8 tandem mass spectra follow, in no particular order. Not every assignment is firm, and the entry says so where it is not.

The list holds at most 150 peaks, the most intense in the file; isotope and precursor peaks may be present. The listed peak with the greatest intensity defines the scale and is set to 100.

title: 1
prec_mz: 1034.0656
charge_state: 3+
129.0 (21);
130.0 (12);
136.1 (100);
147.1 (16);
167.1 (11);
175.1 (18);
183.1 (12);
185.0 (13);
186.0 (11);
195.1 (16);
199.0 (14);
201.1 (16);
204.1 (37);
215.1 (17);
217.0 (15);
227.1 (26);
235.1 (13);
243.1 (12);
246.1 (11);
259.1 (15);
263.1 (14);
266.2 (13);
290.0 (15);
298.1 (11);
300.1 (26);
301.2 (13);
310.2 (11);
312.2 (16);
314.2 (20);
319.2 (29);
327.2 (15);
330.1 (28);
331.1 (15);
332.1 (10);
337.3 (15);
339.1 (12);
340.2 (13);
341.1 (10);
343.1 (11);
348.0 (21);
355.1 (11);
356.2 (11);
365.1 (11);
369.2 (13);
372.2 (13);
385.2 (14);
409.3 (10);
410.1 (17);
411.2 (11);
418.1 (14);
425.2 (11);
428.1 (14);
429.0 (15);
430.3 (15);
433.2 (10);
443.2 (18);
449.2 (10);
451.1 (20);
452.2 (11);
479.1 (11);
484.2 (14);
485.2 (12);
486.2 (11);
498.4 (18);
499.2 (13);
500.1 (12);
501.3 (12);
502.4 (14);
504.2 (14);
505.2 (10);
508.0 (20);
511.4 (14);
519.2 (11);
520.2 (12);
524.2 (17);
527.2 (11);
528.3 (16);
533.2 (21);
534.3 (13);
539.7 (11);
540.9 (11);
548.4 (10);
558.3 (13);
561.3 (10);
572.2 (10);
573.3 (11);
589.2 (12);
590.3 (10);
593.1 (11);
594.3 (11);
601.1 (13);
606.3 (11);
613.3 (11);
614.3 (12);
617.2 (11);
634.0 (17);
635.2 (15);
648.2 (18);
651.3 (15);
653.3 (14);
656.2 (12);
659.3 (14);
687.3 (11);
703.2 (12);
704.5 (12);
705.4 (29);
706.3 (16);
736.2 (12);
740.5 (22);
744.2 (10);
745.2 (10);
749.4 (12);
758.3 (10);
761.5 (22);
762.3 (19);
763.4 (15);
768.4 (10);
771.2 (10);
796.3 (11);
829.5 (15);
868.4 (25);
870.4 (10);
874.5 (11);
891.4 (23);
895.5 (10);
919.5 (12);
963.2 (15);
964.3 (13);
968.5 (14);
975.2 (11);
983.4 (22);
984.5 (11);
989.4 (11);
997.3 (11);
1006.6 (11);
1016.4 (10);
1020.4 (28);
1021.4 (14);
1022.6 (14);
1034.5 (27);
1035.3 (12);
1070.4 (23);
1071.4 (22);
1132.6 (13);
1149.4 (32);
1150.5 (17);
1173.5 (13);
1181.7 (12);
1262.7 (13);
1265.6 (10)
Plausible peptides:
1. DFFSHQEEEIEEDS[Phospho]DLSDYGDDVDGK	0.80
2. DFFSHQEEEIEEDSDLS[Phospho]DYGDDVDGK	0.15
The fragments leave the site open.
Protein: Sorting nexin-25 (Snx25, Q3ZT31) | Neutral mass: 3099.175 Da
Peak labels (best match): 136.1 imm Y, 147.1 y1, 204.1 y2, 235.1 a2, 263.1 b2, 319.2 y3, 410.1 b3, 533.2 y5, 705.4 y7, 706.3 y7 isotope, 868.4 y8, 891.4 b7, 983.4 y9, 984.5 y9 isotope, 1020.4 b8, 1021.4 b8 isotope, 1070.4 y10, 1149.4 b9, 1150.5 b9 isotope

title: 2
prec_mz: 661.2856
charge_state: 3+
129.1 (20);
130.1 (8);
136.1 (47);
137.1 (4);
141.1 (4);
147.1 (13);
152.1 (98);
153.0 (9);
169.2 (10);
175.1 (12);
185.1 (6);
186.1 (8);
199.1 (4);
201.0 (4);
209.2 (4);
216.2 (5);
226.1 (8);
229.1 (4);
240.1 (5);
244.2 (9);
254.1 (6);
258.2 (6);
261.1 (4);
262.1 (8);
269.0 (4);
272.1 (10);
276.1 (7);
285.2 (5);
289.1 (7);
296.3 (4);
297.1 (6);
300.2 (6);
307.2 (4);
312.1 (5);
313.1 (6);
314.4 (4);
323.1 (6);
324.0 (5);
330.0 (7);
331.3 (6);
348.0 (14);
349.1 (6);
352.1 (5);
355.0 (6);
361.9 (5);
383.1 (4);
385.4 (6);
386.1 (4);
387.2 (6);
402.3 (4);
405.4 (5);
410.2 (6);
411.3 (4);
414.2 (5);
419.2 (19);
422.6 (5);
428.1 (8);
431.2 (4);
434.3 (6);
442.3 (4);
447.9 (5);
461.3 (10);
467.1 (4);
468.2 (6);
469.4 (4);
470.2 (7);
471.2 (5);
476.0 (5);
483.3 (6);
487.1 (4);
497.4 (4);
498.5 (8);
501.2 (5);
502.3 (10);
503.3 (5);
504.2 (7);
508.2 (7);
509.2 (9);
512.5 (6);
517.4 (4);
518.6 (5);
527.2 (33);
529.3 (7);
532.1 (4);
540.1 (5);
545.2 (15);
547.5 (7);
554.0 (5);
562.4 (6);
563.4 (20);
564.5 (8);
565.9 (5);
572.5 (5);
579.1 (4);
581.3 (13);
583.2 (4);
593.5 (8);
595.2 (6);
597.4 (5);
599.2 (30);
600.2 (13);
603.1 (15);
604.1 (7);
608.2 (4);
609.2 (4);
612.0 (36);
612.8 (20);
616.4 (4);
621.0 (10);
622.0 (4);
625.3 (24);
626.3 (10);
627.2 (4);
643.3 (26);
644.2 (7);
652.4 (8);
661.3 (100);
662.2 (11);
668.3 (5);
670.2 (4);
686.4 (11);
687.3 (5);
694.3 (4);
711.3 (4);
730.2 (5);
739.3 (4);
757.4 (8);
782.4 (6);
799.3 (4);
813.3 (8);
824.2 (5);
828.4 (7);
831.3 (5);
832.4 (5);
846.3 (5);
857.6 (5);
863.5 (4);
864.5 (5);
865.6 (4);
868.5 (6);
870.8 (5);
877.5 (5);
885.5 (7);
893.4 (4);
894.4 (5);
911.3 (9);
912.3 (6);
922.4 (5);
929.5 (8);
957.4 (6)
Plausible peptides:
1. KS[Phospho]SQDSDTPAQASPPEEK	0.30
2. KSS[Phospho]QDSDTPAQASPPEEK	0.30
3. KSSQDSDT[Phospho]PAQASPPEEK	0.20
4. KSSQDS[Phospho]DTPAQASPPEEK	0.20
The fragments leave the site open.
Protein: Rho GTPase-activating protein 27 (Arhgap27, A2AB59) | Neutral mass: 1980.835 Da
Peak labels (best match): 129.1 y1-H2O, 147.1 y1, 276.1 y2, 383.1 b3, 502.3 y4, 527.2 y10^2+, 581.3 y5-H2O, 599.2 y5, 600.2 y5 isotope, 643.3 b13-H3PO4^2+, 686.4 y6, 687.3 y6 isotope, 757.4 y7, 885.5 y8, 911.3 b8-H2O, 929.5 b8

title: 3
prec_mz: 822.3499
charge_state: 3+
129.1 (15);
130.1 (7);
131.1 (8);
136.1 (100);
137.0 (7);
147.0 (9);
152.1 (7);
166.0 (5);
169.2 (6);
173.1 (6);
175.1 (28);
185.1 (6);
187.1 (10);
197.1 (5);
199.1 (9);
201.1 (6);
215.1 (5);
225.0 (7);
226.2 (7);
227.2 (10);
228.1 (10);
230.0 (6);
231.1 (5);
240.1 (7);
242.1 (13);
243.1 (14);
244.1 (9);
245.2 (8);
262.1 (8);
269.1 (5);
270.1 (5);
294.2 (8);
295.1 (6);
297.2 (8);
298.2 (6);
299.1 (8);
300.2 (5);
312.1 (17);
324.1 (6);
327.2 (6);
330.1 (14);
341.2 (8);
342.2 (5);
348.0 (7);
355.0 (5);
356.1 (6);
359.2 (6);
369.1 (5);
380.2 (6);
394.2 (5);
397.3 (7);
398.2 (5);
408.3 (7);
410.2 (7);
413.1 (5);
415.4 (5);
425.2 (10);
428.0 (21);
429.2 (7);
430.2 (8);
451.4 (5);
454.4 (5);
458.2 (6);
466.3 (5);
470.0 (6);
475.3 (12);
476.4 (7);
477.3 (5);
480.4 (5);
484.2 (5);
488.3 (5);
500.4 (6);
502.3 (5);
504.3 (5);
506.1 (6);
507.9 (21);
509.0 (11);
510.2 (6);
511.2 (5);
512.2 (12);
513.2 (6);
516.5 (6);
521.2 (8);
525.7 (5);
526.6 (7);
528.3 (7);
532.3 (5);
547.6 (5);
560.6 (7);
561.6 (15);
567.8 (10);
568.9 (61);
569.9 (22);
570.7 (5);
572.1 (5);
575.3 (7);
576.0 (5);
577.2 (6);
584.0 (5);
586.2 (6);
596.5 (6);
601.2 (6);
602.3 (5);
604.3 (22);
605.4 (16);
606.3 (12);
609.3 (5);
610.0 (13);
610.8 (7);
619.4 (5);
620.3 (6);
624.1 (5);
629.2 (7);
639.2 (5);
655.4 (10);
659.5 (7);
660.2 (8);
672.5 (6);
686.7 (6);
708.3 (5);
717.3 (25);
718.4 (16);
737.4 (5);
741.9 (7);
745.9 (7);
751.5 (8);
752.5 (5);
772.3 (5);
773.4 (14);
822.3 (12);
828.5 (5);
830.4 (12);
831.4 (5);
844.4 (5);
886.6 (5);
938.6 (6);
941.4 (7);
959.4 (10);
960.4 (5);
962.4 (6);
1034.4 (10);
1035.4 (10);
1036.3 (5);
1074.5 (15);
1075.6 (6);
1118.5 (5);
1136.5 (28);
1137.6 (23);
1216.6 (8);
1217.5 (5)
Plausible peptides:
1. KNS[Phospho]ITEIS[Phospho]DNEDELLEYHR	0.55
2. KNSIT[Phospho]EIS[Phospho]DNEDELLEYHR	0.35
The fragments leave the site open.
Protein: Pleckstrin homology-like domain family B member 1 (Phldb1, Q6PDH0) | Neutral mass: 2464.028 Da
Peak labels (best match): 136.1 imm Y, 175.1 y1, 215.1 a2, 243.1 b2, 294.2 y2-H2O, 312.1 y2 or b3-H3PO4, 410.2 b3, 425.2 b4-H3PO4, 475.3 y3, 525.7 b9-H3PO4^2+, 604.3 y4, 655.4 b6-H3PO4, 717.3 y5, 830.4 y6, 831.4 y6 isotope, 941.4 y7-H2O, 959.4 y7, 960.4 y7 isotope, 1074.5 y8, 1075.6 y8 isotope

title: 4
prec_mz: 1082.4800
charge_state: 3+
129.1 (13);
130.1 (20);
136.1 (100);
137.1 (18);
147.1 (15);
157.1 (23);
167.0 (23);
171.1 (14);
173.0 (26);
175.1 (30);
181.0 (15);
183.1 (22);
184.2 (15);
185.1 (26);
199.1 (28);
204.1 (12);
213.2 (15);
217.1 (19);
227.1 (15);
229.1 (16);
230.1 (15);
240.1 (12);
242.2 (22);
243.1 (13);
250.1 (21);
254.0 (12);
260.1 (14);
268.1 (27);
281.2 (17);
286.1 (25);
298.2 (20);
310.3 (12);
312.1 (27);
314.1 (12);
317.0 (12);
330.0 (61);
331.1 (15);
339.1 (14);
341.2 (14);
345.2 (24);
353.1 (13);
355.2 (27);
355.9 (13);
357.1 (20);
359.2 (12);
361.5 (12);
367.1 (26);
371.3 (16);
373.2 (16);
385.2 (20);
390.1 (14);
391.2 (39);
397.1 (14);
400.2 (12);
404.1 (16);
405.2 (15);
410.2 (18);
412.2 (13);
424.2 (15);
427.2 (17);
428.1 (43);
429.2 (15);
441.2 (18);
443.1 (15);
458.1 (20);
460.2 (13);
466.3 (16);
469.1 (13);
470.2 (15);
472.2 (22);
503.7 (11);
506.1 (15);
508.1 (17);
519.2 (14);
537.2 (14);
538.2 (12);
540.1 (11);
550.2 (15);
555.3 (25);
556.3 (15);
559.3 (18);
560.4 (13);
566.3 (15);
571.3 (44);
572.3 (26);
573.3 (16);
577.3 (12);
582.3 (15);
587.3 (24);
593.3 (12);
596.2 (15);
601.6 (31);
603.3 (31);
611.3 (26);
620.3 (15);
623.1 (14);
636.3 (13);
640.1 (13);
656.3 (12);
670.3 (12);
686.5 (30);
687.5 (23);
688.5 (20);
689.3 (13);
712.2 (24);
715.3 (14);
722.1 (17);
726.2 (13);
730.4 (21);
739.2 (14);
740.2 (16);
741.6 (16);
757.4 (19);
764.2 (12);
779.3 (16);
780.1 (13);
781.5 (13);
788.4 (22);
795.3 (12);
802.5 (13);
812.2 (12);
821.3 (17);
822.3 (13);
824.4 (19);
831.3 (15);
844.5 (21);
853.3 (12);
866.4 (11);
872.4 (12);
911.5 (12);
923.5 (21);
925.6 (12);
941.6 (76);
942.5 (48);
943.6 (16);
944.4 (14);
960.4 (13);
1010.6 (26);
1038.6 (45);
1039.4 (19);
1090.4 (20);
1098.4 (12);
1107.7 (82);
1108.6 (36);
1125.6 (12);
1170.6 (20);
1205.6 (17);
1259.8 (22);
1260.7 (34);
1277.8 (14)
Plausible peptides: unidentified
Neutral mass: 3244.418 Da

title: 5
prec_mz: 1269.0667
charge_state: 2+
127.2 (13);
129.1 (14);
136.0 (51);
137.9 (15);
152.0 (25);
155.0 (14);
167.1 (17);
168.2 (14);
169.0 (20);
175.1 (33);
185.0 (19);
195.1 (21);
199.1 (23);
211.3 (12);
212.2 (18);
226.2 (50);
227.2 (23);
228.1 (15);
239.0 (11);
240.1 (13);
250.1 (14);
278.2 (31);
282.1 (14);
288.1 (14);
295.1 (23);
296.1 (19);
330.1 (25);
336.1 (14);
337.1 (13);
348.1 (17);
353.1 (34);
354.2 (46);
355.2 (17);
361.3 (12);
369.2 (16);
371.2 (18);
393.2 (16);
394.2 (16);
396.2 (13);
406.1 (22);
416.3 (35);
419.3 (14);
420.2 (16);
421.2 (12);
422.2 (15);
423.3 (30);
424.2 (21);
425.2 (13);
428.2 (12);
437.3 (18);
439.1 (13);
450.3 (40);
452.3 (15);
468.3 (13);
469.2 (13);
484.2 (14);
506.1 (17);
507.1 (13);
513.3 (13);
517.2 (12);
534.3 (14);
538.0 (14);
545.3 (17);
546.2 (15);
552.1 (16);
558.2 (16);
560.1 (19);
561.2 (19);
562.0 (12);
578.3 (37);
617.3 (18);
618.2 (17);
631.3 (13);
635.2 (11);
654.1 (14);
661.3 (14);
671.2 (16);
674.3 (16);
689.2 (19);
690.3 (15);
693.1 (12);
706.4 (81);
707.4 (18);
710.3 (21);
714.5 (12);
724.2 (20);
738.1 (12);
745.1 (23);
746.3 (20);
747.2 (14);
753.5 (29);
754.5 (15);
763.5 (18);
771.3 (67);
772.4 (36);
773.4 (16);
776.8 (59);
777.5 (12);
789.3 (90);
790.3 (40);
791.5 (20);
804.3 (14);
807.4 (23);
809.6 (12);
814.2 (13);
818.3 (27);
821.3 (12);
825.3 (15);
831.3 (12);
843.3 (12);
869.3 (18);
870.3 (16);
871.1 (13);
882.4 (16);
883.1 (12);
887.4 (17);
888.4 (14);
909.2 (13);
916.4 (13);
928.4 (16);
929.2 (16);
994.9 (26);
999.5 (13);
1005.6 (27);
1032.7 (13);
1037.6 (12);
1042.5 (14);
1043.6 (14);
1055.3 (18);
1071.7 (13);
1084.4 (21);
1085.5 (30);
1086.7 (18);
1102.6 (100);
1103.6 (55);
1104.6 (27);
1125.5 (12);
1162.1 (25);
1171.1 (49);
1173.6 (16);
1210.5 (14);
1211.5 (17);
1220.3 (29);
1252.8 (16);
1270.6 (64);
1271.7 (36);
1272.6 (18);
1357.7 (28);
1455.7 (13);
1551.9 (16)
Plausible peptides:
1. GPES[Phospho]PQKT[Phospho]PPSPAPPSFEEQLR isolated at M+1	0.65
2. GPESPQKT[Phospho]PPS[Phospho]PAPPSFEEQLR isolated at M+1	0.30
The fragments leave the site open.
Protein: Ankyrin repeat domain-containing protein 13D (Ankrd13d, Q6PD24) | Neutral mass: 2536.119 Da (M+1 peak)
Peak labels (best match): 127.2 a2, 155.0 b2, 175.1 y1, 288.1 y2, 353.1 b4-H3PO4, 416.3 y3, 450.3 b5-H3PO4, 545.3 y4, 578.3 b6-H3PO4, 674.3 y5, 706.4 b7-H3PO4, 707.4 b7-H3PO4 isotope, 776.8 y14^2+, 804.3 b7, 821.3 y6, 887.4 b8-H3PO4, 1005.6 y8, 1085.5 y9-NH3, 1086.7 y9-NH3 isotope, 1102.6 y9, 1103.6 y9 isotope, 1173.6 y10, 1357.7 y12, 1551.9 y14

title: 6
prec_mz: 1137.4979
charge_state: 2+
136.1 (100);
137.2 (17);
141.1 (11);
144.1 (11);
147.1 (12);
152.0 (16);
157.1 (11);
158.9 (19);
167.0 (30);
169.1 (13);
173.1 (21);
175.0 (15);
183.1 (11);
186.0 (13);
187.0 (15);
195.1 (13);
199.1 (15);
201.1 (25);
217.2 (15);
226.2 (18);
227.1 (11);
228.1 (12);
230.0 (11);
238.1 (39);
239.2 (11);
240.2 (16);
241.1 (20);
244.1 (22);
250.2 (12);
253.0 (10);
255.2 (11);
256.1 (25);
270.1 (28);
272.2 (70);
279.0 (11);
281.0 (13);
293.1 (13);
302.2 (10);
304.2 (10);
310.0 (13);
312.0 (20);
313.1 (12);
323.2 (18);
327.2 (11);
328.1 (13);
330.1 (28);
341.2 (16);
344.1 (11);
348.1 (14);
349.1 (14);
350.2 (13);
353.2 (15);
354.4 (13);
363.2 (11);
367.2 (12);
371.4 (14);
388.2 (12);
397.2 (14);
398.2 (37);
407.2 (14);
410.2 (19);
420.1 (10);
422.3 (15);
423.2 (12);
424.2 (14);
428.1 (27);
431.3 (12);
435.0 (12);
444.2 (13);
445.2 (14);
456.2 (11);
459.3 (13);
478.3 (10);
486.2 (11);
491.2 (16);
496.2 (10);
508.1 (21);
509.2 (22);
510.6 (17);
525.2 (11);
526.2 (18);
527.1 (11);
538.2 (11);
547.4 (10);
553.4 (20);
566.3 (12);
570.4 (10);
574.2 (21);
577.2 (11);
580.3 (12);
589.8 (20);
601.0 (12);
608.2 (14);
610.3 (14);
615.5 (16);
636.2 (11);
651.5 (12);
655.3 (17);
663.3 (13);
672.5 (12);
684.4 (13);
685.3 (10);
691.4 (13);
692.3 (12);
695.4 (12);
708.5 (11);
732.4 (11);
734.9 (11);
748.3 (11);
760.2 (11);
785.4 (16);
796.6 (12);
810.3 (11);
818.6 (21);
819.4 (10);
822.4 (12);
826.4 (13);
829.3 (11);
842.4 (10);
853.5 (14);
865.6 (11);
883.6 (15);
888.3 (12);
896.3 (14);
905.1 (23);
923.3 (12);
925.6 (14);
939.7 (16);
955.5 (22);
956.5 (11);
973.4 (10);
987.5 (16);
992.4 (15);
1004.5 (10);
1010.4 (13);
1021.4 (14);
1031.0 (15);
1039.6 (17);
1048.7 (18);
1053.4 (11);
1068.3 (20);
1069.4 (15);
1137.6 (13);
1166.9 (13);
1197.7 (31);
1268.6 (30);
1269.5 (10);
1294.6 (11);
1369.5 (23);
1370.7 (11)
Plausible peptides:
1. SLS[Phospho]PAATVTAELHYEQGS[Phospho]PR	0.75
2. S[Phospho]LSPAATVTAELHYEQGS[Phospho]PR	0.15
3. SLSPAAT[Phospho]VTAELHYEQGS[Phospho]PR	0.10
The fragments leave the site open.
Protein: Phospholipid transfer protein C2CD2L (C2cd2l, Q80X80) | Neutral mass: 2272.981 Da
Peak labels (best match): 136.1 imm Y, 157.1 y1-H2O, 173.1 a2, 175.0 y1, 183.1 b2-H2O, 201.1 b2, 270.1 b3-H3PO4, 272.2 y2, 341.2 y3-H3PO4, 367.2 b4-H3PO4, 398.2 y4-H3PO4, 496.2 y4, 509.2 b6-H3PO4, 526.2 y5-H3PO4, 610.3 b7-H3PO4, 655.3 y6-H3PO4, 1053.4 y8, 1197.7 y10-H3PO4, 1268.6 y11-H3PO4, 1269.5 y11-H3PO4 isotope

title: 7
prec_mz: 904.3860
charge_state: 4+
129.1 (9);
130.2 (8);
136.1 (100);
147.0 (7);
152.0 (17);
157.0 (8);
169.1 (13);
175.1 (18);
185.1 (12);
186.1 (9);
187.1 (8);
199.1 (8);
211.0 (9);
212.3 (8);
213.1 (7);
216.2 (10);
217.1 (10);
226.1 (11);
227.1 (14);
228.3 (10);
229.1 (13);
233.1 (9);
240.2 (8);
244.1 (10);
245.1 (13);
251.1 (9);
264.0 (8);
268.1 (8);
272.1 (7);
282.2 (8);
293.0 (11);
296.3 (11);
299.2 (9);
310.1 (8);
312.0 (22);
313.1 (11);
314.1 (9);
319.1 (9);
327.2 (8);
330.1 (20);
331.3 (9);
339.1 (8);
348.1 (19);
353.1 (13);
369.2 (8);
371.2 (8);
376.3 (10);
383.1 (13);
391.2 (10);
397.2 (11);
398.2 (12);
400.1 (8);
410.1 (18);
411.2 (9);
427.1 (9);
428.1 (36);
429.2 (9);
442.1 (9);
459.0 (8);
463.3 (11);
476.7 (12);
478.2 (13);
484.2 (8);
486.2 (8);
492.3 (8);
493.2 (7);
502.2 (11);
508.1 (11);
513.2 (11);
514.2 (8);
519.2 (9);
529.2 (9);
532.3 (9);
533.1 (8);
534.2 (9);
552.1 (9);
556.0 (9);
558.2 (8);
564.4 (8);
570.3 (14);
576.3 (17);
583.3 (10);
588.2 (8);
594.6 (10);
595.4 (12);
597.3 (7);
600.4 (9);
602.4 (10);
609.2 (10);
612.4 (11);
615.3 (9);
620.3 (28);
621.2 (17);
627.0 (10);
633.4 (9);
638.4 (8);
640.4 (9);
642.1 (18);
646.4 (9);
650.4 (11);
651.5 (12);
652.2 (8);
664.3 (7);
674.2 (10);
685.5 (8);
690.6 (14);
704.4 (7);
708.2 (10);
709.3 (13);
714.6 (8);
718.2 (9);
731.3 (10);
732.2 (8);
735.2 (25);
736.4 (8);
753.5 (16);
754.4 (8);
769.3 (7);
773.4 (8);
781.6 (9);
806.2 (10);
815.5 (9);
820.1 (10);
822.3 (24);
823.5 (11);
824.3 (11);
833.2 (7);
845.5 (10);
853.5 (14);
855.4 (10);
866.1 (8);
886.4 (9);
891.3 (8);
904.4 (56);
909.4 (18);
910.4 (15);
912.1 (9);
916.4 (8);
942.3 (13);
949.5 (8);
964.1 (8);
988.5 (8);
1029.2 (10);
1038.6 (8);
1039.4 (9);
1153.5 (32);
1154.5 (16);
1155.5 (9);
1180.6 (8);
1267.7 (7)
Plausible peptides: none found
Neutral mass: 3613.515 Da

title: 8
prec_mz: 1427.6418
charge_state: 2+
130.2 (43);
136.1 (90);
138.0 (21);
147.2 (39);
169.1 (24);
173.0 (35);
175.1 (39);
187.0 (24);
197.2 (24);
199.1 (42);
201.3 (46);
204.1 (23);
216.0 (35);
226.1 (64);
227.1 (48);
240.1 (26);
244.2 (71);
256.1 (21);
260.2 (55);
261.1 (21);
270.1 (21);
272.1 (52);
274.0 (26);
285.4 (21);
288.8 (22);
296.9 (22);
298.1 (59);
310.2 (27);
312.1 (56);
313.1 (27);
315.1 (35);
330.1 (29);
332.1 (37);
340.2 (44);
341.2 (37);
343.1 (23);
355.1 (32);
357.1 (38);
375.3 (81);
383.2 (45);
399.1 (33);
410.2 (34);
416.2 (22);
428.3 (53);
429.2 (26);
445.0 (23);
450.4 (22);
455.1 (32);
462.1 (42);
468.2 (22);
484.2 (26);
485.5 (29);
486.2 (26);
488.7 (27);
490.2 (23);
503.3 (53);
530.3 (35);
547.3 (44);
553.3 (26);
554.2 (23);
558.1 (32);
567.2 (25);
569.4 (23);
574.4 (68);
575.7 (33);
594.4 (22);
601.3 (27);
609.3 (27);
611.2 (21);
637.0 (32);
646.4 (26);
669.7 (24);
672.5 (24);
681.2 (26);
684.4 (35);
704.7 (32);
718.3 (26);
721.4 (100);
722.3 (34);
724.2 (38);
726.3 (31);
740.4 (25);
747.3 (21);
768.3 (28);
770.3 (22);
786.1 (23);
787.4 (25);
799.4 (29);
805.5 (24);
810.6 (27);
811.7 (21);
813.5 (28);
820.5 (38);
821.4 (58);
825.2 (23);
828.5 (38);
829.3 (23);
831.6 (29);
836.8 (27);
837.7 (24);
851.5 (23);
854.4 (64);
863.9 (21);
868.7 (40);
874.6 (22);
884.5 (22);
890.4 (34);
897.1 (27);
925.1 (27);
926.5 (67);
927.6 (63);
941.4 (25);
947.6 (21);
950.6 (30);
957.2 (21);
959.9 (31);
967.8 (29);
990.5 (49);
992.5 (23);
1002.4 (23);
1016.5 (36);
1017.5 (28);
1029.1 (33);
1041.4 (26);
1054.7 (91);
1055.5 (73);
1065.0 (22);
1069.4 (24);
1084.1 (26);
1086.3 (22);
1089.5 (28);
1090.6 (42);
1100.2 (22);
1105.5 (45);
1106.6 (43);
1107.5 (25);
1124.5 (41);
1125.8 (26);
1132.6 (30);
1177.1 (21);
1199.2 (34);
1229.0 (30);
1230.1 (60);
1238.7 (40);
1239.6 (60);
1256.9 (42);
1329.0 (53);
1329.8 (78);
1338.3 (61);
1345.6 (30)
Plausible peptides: no reliable match
Neutral mass: 2853.269 Da

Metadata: The sample derives from Mus musculus. MS/MS acquired on Orbitrap Fusion Lumos. Fragments were measured at unit resolution, so match them within 0.5 m/z.